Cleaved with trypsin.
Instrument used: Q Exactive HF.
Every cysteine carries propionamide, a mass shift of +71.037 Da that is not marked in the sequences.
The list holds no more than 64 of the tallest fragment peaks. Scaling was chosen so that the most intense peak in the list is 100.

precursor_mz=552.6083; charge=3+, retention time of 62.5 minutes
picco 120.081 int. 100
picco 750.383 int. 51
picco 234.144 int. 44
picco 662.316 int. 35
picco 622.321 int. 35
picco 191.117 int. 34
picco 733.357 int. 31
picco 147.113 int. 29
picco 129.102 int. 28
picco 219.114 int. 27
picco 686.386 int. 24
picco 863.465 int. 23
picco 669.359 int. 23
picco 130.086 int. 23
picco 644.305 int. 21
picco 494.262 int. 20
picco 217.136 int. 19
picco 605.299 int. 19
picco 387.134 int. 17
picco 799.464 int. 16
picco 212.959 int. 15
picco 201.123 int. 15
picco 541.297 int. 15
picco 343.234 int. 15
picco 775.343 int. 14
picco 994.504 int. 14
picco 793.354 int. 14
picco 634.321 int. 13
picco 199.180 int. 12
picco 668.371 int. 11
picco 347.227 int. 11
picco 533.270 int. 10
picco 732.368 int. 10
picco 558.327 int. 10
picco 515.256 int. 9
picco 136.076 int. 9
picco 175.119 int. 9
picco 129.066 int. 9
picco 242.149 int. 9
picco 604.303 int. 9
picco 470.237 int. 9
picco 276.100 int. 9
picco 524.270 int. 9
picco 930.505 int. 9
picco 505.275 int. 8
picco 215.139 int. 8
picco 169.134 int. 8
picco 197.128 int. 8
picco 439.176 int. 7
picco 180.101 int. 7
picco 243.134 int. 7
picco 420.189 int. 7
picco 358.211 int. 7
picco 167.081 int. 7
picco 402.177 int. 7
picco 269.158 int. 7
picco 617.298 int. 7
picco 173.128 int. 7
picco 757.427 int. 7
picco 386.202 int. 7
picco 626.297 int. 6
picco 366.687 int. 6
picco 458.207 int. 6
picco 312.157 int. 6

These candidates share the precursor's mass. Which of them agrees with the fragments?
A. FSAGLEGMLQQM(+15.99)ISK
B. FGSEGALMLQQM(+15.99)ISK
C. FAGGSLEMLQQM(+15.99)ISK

C. The counts of b and y ions that match are 11 for A, 10 for B and 13 for C.

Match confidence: 99%
Marked peaks: {"immonium F": 120.081, "int. AG": 129.066, "y1-H2O": 129.102, "y1-NH3": 130.086, "y1": 147.113, "int. SL-CO": 173.128, "a2": 191.117, "int. SL": 201.123, "int. LE-CO": 215.139, "b2": 219.114, "y2": 234.144, "int. LQ": 242.149, "int. LE": 243.134, "int. QM(+15.99)": 276.100, "y3": 347.227, "y6-H2O^2": 366.687, "b5-H2O": 402.177, "b5": 420.189, "y4": 494.262, "a6": 505.275, "b6-H2O": 515.256, "b6": 533.270, "y5-CH4SO": 558.327, "y5-NH3": 605.299, "y5": 622.321, "a7": 634.321, "b7-H2O": 644.305, "b7": 662.316, "y6-CH4SO": 686.386, "y6-H2O": 732.368, "y6-NH3": 733.357, "y6": 750.383, "b8-H2O": 775.343, "b8": 793.354, "y7-CH4SO": 799.464, "y7": 863.465, "y8-CH4SO": 930.505, "y8": 994.504}